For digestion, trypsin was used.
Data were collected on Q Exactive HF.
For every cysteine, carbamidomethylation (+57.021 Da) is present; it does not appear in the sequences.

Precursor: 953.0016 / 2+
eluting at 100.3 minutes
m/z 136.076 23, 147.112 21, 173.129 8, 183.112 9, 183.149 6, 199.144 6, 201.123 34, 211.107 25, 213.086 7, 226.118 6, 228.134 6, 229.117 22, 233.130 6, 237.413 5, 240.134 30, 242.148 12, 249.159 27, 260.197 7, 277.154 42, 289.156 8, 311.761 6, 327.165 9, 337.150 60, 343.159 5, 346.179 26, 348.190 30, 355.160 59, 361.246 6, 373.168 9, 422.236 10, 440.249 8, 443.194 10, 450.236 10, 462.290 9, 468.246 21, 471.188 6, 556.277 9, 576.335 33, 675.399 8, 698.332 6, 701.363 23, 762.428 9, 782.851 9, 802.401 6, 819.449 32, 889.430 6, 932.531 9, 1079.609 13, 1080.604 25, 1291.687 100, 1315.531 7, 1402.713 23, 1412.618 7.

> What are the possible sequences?
EVGSIQPDFLGSVNTTLK 99%

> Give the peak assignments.
y1 at 147.11, y2 at 260.20, y3 at 361.25, y4 at 462.29, y5 at 576.34, y6 at 675.40, y7 at 762.43, y8 at 819.45, y9 at 932.53, y10 at 1079.61, y12 at 1291.69, b2 at 229.12, b4 at 373.17, y13-NH3 at 1402.71, y13-H2O 2+ at 701.36, b2-H2O at 211.11, b4-H2O at 355.16, b5-H2O at 468.25, a2 at 201.12, int PD at 213.09, int QP at 226.12, int IQ at 242.15

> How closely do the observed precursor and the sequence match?
Theory gives m/z 953.0018; the error is then -0.2 ppm.

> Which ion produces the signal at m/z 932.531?
Identity of m/z 932.531: y9 - the last 9 residues (LGSVNTTLK), charge 1+.